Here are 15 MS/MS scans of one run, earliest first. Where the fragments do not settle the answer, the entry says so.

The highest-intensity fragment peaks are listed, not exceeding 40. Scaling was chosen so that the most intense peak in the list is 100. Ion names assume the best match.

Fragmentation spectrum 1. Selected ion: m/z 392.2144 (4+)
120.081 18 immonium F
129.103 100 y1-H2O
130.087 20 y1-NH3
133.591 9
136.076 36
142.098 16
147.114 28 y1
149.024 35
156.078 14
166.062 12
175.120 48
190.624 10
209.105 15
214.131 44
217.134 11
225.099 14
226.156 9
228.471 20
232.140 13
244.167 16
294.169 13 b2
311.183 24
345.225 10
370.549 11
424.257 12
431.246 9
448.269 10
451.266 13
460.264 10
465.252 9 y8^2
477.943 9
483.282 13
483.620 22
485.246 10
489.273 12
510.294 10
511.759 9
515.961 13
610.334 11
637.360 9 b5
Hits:
- RHMIVHSGEKPFK [good, 90%]
Bond coverage: 3 of 12
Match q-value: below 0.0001
From protein: Zinc finger protein 64 (ZFP64, Q9NTW7)

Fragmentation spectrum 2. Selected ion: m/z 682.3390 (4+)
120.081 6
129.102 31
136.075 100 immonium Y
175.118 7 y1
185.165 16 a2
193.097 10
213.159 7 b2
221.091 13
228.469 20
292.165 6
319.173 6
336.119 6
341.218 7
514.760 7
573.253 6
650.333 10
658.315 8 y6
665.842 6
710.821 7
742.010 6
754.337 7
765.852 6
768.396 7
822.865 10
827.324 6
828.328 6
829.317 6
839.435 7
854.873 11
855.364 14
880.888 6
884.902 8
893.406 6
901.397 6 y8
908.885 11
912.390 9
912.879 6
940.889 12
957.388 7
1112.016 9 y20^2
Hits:
- VIYKPIVEKENNCHSAENNSNAPR [tentative, 60%]
- something else [tentative, 40%]

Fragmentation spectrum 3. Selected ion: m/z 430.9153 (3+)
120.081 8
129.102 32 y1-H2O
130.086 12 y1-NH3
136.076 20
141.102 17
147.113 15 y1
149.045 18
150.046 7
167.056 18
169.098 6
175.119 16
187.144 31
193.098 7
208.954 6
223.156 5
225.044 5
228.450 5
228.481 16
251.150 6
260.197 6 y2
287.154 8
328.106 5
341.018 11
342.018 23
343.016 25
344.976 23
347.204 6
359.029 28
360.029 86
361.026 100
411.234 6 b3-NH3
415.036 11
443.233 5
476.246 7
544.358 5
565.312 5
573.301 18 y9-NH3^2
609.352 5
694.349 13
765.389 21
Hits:
- KLWSLHEHIK [tentative, 60%]
- something else [tentative, 40%]

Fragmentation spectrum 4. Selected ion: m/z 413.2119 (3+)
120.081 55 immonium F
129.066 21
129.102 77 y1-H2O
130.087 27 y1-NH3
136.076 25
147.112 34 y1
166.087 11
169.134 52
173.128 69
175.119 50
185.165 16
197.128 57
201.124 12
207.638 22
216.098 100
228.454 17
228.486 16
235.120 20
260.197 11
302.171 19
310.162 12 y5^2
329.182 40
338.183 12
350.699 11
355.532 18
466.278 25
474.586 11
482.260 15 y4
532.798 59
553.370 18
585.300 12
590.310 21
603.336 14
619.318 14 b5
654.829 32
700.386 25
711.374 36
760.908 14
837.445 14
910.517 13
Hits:
- QLETFHSTFK [good, 90%]
Bond coverage: 3 of 9
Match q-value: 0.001
From protein: DNA polymerase theta (POLQ, O75417)

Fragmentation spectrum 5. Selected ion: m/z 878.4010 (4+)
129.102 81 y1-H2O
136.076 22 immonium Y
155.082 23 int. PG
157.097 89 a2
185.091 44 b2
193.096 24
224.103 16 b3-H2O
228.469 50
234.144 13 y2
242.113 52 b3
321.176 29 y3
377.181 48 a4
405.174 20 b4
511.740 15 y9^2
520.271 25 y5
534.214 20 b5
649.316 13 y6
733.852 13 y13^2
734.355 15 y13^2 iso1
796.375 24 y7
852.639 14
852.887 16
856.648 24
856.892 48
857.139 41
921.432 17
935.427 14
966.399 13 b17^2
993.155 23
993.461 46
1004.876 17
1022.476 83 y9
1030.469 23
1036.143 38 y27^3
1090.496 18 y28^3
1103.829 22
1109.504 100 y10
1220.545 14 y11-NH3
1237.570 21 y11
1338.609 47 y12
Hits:
- SPGYESESSRYESQNTELKTQSPEFEAQSSK [firm, 99%]
Bond coverage: 15 of 30
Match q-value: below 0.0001
From protein: Zinc finger protein 768 (ZNF768, Q9H5H4)

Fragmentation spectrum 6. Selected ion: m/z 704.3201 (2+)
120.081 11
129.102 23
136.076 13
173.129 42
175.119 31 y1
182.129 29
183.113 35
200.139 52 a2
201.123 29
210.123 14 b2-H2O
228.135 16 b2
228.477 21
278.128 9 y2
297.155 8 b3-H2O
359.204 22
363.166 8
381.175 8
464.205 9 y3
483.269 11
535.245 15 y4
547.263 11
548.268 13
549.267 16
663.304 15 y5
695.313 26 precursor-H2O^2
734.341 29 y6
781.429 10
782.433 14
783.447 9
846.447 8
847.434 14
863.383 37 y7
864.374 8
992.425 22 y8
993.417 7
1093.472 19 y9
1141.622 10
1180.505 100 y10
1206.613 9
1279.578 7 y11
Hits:
- QVSTEEAQAWCR [firm, 99%]
Bond coverage: 11 of 11
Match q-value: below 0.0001
From protein: Ras-related protein Rab-9A (RAB9A, P51151)

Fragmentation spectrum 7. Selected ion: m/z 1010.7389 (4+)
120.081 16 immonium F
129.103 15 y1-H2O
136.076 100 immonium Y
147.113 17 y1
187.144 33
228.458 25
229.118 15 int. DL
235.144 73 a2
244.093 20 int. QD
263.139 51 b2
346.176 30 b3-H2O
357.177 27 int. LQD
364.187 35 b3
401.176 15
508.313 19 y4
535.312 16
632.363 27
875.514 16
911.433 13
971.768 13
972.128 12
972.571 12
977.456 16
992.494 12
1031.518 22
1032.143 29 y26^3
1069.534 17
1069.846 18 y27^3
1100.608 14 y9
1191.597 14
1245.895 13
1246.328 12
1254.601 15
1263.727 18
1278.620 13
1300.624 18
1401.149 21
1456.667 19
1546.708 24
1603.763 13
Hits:
- VYTLQDLLYQSDCVSLHCNLNEHNHHLINDFTIK [tentative, 60%]
- something else [tentative, 40%]

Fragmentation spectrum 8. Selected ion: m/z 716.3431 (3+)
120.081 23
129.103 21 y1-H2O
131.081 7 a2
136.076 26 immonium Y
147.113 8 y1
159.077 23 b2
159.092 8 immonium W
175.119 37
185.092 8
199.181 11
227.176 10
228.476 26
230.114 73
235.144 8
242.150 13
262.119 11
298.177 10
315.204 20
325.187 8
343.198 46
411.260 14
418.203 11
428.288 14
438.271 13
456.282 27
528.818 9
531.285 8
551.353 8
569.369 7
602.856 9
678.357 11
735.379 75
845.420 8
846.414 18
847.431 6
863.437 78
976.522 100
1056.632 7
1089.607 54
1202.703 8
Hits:
- GTSDELEDLRYQWMLYK [tentative, 60%]
- something else [tentative, 40%]
Likely co-fragmented peptide: TGALLLQGFIQDR, 2+, precursor 716.40. Ions: y1 = 175.119, b3 = 230.114, b4 = 343.198, y3 = 418.203, b5 = 456.282, y4 = 531.285, b6 = 569.369, y5 = 678.357, y6 = 735.379, y7 = 863.437, y8 = 976.522, y9 = 1089.607

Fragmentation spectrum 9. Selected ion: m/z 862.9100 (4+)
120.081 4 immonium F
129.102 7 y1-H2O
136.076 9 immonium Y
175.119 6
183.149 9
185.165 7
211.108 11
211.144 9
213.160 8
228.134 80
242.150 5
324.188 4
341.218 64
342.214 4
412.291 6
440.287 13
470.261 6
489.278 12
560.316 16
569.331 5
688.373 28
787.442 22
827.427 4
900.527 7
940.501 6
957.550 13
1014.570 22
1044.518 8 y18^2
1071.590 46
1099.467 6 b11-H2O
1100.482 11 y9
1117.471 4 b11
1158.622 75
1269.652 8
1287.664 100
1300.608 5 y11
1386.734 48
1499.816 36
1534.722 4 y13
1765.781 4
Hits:
- SKDEAQDNGATIMPIITESFSLSAEDYEMKK [tentative, 60%]
- something else [tentative, 40%]

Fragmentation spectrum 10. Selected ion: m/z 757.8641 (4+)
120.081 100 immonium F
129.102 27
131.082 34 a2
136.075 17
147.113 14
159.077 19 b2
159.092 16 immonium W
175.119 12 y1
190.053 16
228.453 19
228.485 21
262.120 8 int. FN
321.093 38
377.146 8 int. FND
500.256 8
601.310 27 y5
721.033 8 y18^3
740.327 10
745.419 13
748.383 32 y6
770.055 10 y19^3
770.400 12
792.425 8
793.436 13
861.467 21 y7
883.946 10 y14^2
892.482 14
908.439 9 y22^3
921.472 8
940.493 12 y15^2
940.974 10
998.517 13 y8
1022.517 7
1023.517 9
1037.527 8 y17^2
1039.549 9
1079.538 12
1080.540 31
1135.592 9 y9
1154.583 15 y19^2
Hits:
- SAFNDWFSGHLNFQIEHHLFPTMPR [firm, 99%]
Bond coverage: 13 of 24
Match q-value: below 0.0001
From protein: Acyl-CoA (8-3)-desaturase (FADS1, O60427)

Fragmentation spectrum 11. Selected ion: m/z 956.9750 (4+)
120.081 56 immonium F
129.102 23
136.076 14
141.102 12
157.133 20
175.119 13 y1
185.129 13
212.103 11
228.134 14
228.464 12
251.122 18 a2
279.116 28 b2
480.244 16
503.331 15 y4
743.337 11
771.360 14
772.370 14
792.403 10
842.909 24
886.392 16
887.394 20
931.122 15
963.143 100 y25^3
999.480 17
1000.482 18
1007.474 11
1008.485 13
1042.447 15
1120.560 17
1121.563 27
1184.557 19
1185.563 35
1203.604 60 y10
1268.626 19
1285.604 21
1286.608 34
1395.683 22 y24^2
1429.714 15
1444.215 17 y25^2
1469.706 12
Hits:
- FMVQTIFAPPNTSDMEAVWKEAKPDELMDSKLR [tentative, 60%]
- something else [tentative, 40%]

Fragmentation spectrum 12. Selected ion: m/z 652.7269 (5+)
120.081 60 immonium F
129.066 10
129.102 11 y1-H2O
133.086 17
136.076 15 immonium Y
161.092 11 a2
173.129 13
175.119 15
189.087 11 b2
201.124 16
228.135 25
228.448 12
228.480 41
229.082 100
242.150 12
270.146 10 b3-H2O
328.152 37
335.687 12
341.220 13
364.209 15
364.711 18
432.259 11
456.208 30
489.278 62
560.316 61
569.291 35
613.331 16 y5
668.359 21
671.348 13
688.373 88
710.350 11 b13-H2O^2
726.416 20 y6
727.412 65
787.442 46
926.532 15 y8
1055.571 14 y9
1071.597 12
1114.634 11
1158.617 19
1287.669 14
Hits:
- STVSYISKEHFGTFFECLQESLLDLHTK [tentative, 60%]
- something else [tentative, 40%]

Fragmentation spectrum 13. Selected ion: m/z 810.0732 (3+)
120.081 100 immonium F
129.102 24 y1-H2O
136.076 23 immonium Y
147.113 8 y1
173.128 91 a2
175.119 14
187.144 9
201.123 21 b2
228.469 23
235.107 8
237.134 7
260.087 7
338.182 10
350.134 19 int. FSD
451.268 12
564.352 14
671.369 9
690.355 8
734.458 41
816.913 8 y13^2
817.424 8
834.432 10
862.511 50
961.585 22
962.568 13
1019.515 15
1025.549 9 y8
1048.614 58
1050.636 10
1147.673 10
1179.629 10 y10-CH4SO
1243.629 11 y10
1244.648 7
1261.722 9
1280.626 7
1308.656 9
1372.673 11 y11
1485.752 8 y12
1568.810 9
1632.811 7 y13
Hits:
- SIFSDFVFLEAM(ox)YNQGFIRK [good, 90%]
Bond coverage: 7 of 19
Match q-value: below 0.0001
From protein: NADH dehydrogenase [ubiquinone] 1 alpha subcomplex subunit 10, mitochondrial (NDUFA10, O95299)
Likely co-fragmented peptide: SDGIKGLYQGFNVSVQGIIIYR, 3+, precursor 809.77. Ions: y1 = 175.119, b3 = 260.087, y2 = 338.182, y3 = 451.268, y4 = 564.352, b7 = 671.369, y6 = 734.458, b8 = 834.432, y7 = 862.511, y8 = 961.585, b10 = 1019.515, y9 = 1048.614, y11 = 1261.722, b12 = 1280.626

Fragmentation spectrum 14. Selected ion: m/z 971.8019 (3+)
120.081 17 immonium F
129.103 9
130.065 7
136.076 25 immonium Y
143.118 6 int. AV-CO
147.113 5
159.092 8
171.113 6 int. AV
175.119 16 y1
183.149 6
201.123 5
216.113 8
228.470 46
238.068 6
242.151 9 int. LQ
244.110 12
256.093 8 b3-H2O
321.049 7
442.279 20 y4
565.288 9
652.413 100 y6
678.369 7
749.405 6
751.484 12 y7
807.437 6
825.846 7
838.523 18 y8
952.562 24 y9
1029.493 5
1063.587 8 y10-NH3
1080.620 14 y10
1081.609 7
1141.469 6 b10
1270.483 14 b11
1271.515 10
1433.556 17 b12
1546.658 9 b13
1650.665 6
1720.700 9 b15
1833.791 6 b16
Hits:
- DSAADFFSHYEYLCALQNSVPLPAVR [good, 90%]
Bond coverage: 12 of 25
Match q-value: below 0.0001
From protein: Centrosomal protein of 78 kDa (CEP78, Q5JTW2)

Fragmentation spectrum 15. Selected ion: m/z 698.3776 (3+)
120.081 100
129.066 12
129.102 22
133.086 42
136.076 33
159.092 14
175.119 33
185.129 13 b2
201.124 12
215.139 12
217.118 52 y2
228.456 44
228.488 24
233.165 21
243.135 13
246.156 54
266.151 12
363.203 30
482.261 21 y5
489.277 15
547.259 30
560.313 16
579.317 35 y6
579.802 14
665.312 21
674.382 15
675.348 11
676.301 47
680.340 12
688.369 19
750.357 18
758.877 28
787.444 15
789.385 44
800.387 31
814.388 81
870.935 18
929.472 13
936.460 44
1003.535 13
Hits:
- ALAMLM(ox)LGAAAAGALATPPPAPT [speculative, 30%]
- ALAM(ox)LMLGAAAAGALATPPPAPT [speculative, 25%]
- something else [tentative, 45%]

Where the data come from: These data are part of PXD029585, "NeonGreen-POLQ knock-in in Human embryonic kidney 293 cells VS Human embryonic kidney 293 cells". The biological material was derived from Homo sapiens. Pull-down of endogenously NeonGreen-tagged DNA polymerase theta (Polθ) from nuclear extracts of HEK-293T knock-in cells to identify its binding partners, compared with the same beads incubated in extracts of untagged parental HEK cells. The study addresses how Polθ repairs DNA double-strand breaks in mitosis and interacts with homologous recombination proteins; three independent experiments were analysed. Proteolysis was carried out with trypsin. The instrument in this experiment was Orbitrap Exploris 480; ions were fragmented by HCD.